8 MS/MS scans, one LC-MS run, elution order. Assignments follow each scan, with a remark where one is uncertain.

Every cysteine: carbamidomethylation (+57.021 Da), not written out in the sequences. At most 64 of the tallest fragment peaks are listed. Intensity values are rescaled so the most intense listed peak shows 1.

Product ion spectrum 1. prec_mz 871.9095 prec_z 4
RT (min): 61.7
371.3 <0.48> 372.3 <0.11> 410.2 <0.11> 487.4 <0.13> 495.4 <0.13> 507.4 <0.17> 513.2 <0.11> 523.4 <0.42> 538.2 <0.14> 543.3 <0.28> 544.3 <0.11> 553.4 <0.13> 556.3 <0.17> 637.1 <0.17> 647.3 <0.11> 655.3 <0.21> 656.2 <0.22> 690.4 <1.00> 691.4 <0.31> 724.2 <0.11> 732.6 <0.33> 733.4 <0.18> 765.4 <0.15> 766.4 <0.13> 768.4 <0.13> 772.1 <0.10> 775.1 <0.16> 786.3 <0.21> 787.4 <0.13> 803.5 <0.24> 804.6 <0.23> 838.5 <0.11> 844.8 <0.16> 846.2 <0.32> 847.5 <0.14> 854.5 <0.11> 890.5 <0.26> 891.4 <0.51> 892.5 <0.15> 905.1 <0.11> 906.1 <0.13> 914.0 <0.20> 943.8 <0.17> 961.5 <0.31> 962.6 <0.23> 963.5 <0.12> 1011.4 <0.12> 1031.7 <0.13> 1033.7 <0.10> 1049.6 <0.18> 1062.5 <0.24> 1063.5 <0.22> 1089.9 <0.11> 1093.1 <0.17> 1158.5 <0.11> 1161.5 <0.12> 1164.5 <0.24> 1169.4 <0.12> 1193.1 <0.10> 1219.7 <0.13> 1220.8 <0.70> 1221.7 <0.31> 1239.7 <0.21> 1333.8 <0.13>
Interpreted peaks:
690.4	y6
371.3	y3
732.6	y14++
961.5	y9
691.4	y6 M+1
543.3	y5
890.5	y8
803.5	y7
1062.5	y10
655.3	b6
556.3	b5
1093.1	y20++
538.2	b5-H2O
905.1	b16++
838.5	y16++
544.3	y5 M+1
854.5	b15++
372.3	y3 M+1
Matches:
1. SDHSEVGSSYIHFNFTPDGDKTTASLFGDVPR isolated at M+1, probability 0.95
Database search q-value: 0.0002

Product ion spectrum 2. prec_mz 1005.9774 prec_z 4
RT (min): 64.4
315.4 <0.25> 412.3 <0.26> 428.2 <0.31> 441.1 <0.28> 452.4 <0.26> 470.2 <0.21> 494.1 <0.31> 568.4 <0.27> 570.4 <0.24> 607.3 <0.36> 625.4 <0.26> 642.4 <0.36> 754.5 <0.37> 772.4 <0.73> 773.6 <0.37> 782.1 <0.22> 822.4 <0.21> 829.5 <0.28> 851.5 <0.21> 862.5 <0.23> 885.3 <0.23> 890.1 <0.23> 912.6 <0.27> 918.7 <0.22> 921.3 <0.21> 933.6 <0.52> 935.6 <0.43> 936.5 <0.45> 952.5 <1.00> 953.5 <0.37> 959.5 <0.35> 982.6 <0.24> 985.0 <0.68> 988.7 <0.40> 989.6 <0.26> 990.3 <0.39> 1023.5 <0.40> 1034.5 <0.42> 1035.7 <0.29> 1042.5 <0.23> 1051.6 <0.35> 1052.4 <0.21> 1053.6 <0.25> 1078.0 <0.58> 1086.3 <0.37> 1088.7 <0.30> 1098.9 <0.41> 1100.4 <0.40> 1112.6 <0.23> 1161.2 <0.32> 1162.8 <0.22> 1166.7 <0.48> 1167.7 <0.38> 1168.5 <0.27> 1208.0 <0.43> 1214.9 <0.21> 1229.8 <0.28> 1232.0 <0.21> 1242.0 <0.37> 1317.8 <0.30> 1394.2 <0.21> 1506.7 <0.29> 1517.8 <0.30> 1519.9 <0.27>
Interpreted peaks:
952.5	b8
772.4	b7-NH3
1078.0	y31+++
1166.7	b10
1167.7	b10 M+1
773.6	b7-NH3 M+1
953.5	b8 M+1
642.4	b6
1051.6	b9
959.5	y10
1517.8	y15-H2O
1506.7	b14
625.4	b6-NH3
412.3	b4
1053.6	b29+++
862.5	y9
1052.4	b9 M+1
Matches:
1. ALLNETFYVDGPGESDDGDDSTWLVHVKPGSDATAVNK isolated at M+1, probability 0.75
2. ALLN[Deamidated]ETFYVDGPGESDDGDDSTWLVHVKPGSDATAVNK, probability 0.10
The 1 Da shift has two readings: isotope or deamidation.
Source protein: Efflux ABC transporter, permease protein (L860_05990, A0A9X5LTI3)

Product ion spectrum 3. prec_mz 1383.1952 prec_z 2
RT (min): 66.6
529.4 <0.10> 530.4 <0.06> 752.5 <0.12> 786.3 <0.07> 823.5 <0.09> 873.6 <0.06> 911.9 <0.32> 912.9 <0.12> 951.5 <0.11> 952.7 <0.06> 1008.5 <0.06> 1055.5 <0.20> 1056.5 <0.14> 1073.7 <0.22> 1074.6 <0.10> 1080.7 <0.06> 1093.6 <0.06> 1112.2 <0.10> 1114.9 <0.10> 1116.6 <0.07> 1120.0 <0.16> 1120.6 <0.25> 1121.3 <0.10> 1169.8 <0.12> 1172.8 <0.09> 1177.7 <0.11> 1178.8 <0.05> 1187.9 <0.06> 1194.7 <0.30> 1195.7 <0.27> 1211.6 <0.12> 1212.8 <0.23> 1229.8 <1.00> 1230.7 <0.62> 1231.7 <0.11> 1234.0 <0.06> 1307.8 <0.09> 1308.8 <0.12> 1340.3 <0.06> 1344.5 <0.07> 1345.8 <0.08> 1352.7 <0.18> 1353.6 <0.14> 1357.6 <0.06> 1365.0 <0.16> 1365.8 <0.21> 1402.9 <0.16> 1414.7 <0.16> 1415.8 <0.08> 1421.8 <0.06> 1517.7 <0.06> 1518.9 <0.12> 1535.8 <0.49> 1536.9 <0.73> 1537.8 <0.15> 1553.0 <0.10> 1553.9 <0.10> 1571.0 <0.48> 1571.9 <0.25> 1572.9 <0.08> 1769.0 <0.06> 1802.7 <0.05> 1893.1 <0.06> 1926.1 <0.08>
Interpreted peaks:
1229.8	y12
1230.7	y12 M+1
1535.8	b14
1571.0	y15
1194.7	b11
1195.7	b11 M+1
1571.9	y15 M+1
1212.8	y12-NH3
1402.9	b13-H2O
752.5	b6
1518.9	b14-NH3
1211.6	y12-H2O
951.5	b8
1177.7	b11-NH3 or y23++
1553.0	y15-H2O
529.4	y5
823.5	b7
1307.8	b12
1116.6	y11
786.3	y15++
1517.7	b14-H2O
1008.5	b9
952.7	b8 M+1
873.6	y8
Matches:
1. HSWDLLAQGADILDIGGESTRPGAER isolated at M+1, probability 0.98
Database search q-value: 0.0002 | Source protein: Dihydropteroate synthase (H641_05205, U1GF95)

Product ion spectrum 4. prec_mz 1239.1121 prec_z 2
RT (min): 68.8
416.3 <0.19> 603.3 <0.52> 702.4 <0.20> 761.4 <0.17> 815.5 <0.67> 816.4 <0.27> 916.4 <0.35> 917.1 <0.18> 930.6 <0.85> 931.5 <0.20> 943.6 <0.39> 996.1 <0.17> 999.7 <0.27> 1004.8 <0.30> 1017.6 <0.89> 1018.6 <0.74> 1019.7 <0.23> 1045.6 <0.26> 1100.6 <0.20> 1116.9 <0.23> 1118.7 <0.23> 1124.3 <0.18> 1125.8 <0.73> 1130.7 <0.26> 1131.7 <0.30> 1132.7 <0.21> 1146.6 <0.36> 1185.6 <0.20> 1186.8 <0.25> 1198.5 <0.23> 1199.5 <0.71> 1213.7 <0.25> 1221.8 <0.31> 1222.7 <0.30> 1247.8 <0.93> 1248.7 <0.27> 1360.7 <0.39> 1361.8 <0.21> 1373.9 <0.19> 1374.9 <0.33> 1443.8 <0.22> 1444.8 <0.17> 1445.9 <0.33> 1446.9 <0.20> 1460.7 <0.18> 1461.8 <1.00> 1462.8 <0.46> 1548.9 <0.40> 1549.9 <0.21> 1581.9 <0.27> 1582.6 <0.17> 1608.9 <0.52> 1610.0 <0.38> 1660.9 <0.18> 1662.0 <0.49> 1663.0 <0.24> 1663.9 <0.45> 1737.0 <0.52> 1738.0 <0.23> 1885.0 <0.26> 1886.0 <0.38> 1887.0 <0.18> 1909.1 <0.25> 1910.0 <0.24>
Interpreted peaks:
1017.6	y9
1130.7	y10
416.3	y4
1373.9	y12
1660.9	y15
Matches:
1. VMVEAGTQSEADQICEQLAGIVK isolated at M+1, probability 0.45
2. VMVEAGTQSEADQ[Deamidated]ICEQLAGIVK, probability 0.25
3. VMVEAGTQ[Deamidated]SEADQICEQLAGIVK, probability 0.10
The 1 Da shift has two readings: isotope or deamidation.
Source protein: Phosphoglucosamine mutase (glmM, U1F6J0)

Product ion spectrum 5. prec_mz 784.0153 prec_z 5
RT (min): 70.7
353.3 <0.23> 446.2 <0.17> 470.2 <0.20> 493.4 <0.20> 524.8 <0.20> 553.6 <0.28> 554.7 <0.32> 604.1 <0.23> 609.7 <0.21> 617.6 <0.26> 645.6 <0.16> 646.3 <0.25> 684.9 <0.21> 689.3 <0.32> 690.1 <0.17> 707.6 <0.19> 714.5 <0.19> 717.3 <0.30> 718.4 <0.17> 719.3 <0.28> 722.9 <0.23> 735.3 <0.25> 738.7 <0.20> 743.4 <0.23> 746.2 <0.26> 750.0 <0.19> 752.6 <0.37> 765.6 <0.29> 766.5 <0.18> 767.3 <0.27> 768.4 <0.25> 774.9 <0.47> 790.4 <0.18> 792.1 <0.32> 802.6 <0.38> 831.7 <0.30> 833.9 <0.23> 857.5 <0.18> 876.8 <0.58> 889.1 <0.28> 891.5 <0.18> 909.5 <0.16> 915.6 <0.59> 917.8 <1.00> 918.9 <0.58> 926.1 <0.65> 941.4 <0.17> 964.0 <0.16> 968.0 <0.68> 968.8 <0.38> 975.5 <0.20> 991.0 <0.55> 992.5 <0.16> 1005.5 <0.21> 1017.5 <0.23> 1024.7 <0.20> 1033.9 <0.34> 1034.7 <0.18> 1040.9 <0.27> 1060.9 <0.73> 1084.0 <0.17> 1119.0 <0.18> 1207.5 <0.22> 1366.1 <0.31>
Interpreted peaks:
917.8	y18++
968.0	y19++
991.0	b20++
802.6	b17++
1033.9	y20++
689.3	y20+++
717.3	b15++
831.7	y16++
889.1	y17++
553.6	y10++
353.3	b4
524.8	y9++
Matches:
1. APAIATGLAVSRPDLAVFVMTGDGDALSIGGNHLIHAMR isolated at M+1, probability 0.75
2. APAIATGLAVSRPDLAVFVMTGDGDALSIGGN[Deamidated]HLIHAMR, probability 0.15
The 1 Da shift has two readings: isotope or deamidation.

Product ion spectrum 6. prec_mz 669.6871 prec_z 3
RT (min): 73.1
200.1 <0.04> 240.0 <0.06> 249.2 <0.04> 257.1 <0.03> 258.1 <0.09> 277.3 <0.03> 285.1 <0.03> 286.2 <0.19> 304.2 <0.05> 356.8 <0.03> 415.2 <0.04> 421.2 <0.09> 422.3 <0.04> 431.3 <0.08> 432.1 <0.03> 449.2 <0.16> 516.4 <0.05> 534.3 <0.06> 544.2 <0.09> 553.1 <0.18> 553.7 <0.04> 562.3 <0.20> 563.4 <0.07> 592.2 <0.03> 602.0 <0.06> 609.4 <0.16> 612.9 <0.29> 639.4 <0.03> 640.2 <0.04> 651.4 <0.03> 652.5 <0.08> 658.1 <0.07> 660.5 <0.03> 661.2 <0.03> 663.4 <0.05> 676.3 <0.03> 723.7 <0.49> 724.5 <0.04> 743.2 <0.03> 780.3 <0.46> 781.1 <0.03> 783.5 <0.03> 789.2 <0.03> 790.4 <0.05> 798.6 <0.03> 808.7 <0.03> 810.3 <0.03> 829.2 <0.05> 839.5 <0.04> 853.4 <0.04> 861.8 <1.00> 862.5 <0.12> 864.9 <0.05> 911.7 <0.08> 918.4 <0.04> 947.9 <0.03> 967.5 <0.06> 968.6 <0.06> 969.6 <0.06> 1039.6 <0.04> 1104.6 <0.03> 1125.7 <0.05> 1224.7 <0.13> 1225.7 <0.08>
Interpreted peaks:
861.8	y14++
723.7	y12++
780.3	y13++
562.3	b5
286.2	b3
553.1	y9++
609.4	y10++
449.2	b4
258.1	a3
421.2	a4
431.3	b4-H2O
563.4	b5 M+1
967.5	y8
790.4	b7
839.5	y7
1104.6	y9
432.1	b4-H2O M+1
639.4	y5
Matches:
1. N[Deamidated]GIYIIDLHQSLTYIDK, probability 0.85
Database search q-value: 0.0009 | Source protein: Small ribosomal subunit protein uS2 (rpsB, U1FGR2)

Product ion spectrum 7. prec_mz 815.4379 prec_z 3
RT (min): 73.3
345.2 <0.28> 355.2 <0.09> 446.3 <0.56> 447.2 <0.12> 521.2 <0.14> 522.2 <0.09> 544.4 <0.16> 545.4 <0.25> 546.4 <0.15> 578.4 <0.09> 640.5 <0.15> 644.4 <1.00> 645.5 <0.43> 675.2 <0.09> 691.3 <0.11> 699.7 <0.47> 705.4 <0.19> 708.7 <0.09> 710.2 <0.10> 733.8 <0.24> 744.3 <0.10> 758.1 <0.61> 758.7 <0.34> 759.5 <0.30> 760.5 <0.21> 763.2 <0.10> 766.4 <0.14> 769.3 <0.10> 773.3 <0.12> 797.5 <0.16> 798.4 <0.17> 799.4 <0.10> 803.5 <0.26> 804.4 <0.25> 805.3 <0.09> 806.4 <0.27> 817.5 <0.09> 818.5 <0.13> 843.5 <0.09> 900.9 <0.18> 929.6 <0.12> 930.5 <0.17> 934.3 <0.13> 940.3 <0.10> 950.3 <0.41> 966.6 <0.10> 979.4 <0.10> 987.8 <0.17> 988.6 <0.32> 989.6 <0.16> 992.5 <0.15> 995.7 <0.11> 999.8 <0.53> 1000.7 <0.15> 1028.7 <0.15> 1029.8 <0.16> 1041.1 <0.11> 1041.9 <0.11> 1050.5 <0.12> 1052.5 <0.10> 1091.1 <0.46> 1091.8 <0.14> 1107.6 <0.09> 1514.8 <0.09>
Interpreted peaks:
644.4	y6
758.1	b17++
446.3	y4
999.8	b22++
699.7	b16-H2O++
645.5	y6 M+1
950.3	b21++
988.6	b11
759.5	y7
345.2	y3
803.5	b8
545.4	y5
798.4	y8-H2O
989.6	b11 M+1
1028.7	y10
521.2	b4
929.6	y9
447.2	y4 M+1
1041.1	b23-H2O++
799.4	y8-H2O M+1
578.4	b5
1514.8	b17
708.7	b16++
Matches:
1. LM[Oxidation]FLGPGAGGAPTASAVLGDVVTVAR isolated at M+1, probability 0.99
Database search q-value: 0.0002

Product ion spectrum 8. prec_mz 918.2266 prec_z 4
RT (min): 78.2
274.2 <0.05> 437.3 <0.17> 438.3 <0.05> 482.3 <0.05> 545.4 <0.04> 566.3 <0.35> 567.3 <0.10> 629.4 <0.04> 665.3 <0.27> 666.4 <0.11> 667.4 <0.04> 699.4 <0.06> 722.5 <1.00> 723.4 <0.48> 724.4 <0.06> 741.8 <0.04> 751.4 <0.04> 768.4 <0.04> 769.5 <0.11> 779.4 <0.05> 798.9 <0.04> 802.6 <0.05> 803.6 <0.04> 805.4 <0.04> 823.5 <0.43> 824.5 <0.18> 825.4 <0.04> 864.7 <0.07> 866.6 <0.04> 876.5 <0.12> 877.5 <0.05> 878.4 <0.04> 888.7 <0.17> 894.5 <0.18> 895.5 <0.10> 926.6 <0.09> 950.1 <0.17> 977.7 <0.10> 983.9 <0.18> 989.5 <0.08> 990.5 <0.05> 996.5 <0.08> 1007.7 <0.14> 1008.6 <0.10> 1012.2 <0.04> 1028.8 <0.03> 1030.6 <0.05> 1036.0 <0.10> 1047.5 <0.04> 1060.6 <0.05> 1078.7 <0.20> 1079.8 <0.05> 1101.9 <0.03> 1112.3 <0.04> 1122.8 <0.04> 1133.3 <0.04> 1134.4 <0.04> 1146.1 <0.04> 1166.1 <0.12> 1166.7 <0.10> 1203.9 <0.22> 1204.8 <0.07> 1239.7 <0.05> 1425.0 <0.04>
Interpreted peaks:
722.5	y6
723.4	y6 M+1
823.5	y7
566.3	y4
665.3	y5
1203.9	b24++
1078.7	y10
894.5	y8
983.9	b29+++
824.5	y7 M+1
437.3	y3
888.7	b26+++
950.1	b28+++
1007.7	y9
1166.1	b34+++
666.4	y5 M+1
1008.6	y9 M+1
567.3	y4 M+1
895.5	y8 M+1
926.6	b27+++
989.5	y9-H2O
990.5	y9-H2O M+1
274.2	y2
1079.8	y10 M+1
438.3	y3 M+1
866.6	b8
751.4	b7
Matches:
1. N[Deamidated]ARPIVVDATVYHNAGAGDVAELAWAIATGVEYVR, probability 0.85
2. NAR[Deamidated]PIVVDATVYHNAGAGDVAELAWAIATGVEYVR, probability 0.05
Localization is not certain.
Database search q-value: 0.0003

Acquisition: The sample analysed here came from Cutibacterium granulosum DSM 20700. Peptides were generated by digestion with trypsin. Acquisition: CID on Orbitrap Fusion Lumos. Fragment m/z values are accurate only to about 0.5.